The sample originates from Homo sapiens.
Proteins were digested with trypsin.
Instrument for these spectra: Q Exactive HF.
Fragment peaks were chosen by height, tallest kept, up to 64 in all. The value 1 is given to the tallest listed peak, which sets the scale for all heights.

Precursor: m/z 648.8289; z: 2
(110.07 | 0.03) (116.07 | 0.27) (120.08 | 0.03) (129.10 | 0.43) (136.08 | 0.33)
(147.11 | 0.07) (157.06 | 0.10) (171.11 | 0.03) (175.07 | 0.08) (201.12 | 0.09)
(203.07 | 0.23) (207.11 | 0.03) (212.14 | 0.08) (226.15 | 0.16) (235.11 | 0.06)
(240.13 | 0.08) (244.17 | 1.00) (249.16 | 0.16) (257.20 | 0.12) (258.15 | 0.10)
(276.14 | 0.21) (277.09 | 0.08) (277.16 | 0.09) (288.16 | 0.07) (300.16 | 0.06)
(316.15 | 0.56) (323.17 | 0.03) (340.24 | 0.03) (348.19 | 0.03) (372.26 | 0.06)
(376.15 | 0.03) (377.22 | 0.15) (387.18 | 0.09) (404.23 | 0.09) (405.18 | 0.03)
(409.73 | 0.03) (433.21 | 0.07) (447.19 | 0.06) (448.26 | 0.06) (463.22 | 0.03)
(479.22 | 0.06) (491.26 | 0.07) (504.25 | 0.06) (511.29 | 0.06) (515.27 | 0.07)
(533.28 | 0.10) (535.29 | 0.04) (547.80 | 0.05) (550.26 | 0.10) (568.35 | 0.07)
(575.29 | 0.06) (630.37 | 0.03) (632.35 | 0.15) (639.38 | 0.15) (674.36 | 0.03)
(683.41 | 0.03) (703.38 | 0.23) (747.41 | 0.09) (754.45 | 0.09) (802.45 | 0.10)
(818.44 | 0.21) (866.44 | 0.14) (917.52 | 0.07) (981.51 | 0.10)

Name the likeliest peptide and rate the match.
SDLYAVEM(ox)KKP
Probability correct: 0.99

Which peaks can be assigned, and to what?
y2: 244.17
b3: 316.15
imm(Y): 136.08
y1: 116.07
b2: 203.07
y7: 818.44
internal M(ox)K: 276.14
y2-H2O: 226.15
internal LY-CO: 249.16
internal KK: 257.20
y8: 981.51
internal EM(ox)KK: 533.28
b5: 550.26
internal M(ox)KK: 404.23
y7-CH4SO: 754.45
internal LY: 277.16
y6: 747.41
a2: 175.07
internal EM(ox): 277.09
a3: 288.16
y8++: 491.26
y8-CH4SO: 917.52
internal VEM(ox)K: 504.25
internal AVE: 300.16
b4: 479.22
internal YA: 235.11
internal AVEM(ox): 447.19
y3: 372.26
y9++: 547.80
y6-CH4SO: 683.41
internal YA-CO: 207.11
internal LYA: 348.19
y7++: 409.73
internal DLYA: 463.22
internal VEM(ox): 376.15
internal EM(ox)K: 405.18
internal AV: 171.11